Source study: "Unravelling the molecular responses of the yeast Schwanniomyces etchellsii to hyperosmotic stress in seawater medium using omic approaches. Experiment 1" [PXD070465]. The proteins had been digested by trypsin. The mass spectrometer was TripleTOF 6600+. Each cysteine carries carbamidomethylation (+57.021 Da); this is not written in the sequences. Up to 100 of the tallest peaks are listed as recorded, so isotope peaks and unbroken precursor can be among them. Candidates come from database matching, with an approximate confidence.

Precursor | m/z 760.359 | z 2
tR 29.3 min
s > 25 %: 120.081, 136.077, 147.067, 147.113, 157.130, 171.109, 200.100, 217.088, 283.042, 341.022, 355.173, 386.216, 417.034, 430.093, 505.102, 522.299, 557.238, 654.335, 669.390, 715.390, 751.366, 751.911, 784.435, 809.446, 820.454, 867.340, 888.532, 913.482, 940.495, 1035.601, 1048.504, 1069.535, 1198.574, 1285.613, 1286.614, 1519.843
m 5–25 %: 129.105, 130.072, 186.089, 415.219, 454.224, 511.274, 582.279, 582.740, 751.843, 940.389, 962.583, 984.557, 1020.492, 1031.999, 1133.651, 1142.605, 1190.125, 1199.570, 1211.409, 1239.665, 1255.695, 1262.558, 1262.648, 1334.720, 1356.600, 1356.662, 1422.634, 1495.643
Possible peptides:
- YASEEMSSIFSLR (confidence 99%)
Calculated monoisotopic mass: 1518.7024 Da; Explained intensity: 30%; Cleavages seen: 7 of 12
Peak identities: 120.08 (Imm-F); 136.08 (Imm-Y); 522.30 (y4); 751.37 (prec-18(2+)); 751.84 (prec-17(2+)); 809.45 (y7); 940.50 (y8); 1069.54 (y9); 1198.57 (y10); 1199.57 (y10 isotope); 1285.61 (y11); 1356.66 (y12)